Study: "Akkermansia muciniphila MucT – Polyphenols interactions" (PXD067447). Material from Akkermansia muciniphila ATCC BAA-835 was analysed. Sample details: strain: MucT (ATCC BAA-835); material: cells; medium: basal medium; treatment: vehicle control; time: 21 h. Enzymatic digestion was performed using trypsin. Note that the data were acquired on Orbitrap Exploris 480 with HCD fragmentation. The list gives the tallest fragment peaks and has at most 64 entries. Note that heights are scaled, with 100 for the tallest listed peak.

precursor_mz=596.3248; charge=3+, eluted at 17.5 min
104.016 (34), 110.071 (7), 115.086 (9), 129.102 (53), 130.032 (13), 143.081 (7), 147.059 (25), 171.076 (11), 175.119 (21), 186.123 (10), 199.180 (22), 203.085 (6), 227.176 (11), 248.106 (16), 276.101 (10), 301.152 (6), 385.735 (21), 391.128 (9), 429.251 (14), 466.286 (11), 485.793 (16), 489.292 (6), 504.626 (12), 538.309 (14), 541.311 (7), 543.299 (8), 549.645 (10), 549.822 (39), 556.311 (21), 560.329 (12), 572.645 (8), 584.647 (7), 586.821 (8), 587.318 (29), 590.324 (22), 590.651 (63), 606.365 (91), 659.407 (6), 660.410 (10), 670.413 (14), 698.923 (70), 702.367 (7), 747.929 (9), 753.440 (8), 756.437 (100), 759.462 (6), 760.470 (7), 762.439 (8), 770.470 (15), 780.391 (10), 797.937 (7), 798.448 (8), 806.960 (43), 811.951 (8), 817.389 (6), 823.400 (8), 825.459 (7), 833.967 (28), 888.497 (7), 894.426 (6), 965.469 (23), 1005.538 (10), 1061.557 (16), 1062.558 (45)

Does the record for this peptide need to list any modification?
Modified: yes (propionamide on C1).

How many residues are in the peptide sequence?
16 residues long.

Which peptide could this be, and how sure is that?
C(pam)TDGKLQLSPIAGTRR
Estimated probability: 90%
Other candidates: n/a

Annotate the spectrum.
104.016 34 n/a
110.071 7 n/a
115.086 9 n/a
129.102 53 n/a
130.032 13 n/a
143.081 7 n/a
147.059 25 a1
171.076 11 n/a
175.119 21 y1
186.123 10 GK internal
199.180 22 n/a
203.085 6 n/a
227.176 11 n/a
248.106 16 a2
276.101 10 b2
301.152 6 DGK internal
385.735 21 y7++
391.128 9 b3
429.251 14 y8++
466.286 11 y13+++
485.793 16 y9++
489.292 6 y4
504.626 12 y14+++
538.309 14 y15+++
541.311 7 y10-NH3++
543.299 8 y5-NH3
549.645 10 n/a
549.822 39 y10++
556.311 21 n/a
560.329 12 y5
572.645 8 n/a
584.647 7 n/a
586.821 8 n/a
587.318 29 n/a
590.324 22 p-H2O+++
590.651 63 p-NH3+++
606.365 91 y11++
659.407 6 n/a
660.410 10 n/a
670.413 14 y12++
698.923 70 y13++
702.367 7 n/a
747.929 9 y14-NH3++
753.440 8 y7-NH3
756.437 100 y14++
759.462 6 n/a
760.470 7 n/a
762.439 8 n/a
770.470 15 y7
780.391 10 n/a
797.937 7 n/a
798.448 8 y15-NH3++
806.960 43 y15++
811.951 8 n/a
817.389 6 b7
823.400 8 n/a
825.459 7 n/a
833.967 28 n/a
888.497 7 n/a
894.426 6 n/a
965.469 23 n/a
1005.538 10 n/a
1061.557 16 n/a
1062.558 45 n/a